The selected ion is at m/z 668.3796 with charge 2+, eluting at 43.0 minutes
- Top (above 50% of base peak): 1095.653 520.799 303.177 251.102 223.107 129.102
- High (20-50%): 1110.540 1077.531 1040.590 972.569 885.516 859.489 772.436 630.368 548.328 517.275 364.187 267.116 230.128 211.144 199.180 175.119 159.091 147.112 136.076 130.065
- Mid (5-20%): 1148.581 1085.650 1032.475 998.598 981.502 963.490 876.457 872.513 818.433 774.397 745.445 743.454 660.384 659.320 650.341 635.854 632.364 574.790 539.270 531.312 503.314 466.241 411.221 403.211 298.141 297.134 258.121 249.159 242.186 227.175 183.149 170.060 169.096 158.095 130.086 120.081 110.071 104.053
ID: SYIINLEKVEK - near certain
Modified residues: none
Molecular formula: C61H102N14O19
Calculated mass: 1334.7446 Da
Precursor mass error: +0.1 ppm
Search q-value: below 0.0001
Assignments:
ion	m/z
y1	147.11
y4	503.31
y5	632.36
y6	745.45
y7	859.49
y8	972.57
y9	1085.65
b2	251.10
b3	364.19
y1-H2O	129.10
y1-NH3	130.09
a2	223.11
Y immonium	136.08
Looks chimeric with: IIEYSTIPGTSR (2+, m/z 668.86): y1 175.12, b2 227.18, y5 517.28, y8 818.43, y9 981.50, y10 1110.54

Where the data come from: The specimen is from Maribacter sp. MAR_2009_72. Sample details: strain: MAR_2009_72 (DSM 29384); material: cells; medium: HaHa_100V with 0.3 g/L casamino acids; treatment: galactose; dose: 2 g/L; time: harvest at OD600 0.25. Proteins were subjected to digestion with trypsin. Instrument and fragmentation method: Q Exactive HF, HCD.